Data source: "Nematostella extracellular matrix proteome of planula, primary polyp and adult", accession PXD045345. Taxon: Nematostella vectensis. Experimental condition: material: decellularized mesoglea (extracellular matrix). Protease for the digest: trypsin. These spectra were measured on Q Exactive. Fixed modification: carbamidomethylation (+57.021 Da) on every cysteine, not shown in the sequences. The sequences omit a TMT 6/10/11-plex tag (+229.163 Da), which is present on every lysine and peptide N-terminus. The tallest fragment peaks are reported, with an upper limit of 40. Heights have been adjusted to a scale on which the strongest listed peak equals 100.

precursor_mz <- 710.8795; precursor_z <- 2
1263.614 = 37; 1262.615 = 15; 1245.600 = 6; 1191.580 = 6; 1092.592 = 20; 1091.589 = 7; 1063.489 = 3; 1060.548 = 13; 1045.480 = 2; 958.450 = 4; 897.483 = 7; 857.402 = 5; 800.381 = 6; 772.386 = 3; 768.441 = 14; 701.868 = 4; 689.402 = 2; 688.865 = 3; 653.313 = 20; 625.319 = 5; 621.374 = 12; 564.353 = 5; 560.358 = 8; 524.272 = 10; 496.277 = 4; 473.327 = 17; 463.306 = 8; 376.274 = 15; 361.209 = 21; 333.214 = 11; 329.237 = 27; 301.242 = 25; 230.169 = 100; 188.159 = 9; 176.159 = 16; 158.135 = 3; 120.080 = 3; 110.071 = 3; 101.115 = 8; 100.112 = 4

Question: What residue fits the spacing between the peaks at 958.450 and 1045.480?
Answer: Difference 87.030, in line with serine (S) (residue mass 87.032).

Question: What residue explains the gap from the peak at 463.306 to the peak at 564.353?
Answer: A gap of 101.047 fits threonine (T), residue mass 101.048.

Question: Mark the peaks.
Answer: imm. F at 120.080 | intact tag at 230.169 | a1 at 333.214 | b1 at 361.209 | y1 at 376.274 | y2 at 463.306 | a2 at 496.277 | b2 at 524.272 | y3 at 564.353 | y4 at 621.374 | a3 at 625.319 | b3 at 653.313 | parent-H2O++ at 701.868 | y5 at 768.441 | a4 at 772.386 | b4 at 800.381 | b5 at 857.402 | y6 at 897.483 | b6 at 958.450 | b7 at 1045.480 | y7 at 1060.548

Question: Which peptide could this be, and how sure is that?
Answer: MYEFGTSK - confident, 99%

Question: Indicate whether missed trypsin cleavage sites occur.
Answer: No.

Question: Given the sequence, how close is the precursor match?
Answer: Since the calculated m/z is 710.8810, the error works out to -2.1 ppm.

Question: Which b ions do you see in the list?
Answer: b1, b2, b3, b4, b5, b6 and b7.

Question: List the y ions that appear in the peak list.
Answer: y1, y2, y3, y4, y5, y6 and y7.